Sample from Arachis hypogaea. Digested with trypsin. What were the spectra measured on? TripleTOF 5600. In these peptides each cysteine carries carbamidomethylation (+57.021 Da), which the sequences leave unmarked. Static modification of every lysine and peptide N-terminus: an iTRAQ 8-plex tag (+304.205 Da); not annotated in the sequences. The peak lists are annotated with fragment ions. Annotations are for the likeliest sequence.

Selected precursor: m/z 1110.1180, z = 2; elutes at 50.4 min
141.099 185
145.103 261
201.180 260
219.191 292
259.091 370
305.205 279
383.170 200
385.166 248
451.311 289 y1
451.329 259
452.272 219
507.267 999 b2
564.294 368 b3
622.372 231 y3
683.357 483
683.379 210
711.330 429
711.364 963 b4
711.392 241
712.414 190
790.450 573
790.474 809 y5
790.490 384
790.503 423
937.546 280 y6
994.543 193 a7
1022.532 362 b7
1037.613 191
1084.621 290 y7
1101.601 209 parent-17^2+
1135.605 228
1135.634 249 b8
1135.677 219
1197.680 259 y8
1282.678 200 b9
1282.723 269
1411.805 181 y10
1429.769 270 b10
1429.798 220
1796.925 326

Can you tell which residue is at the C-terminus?
Lysine, K.

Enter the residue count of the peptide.
15 residues long.

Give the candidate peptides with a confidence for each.
#1 SDGFPTLLFFPAGNK - almost certain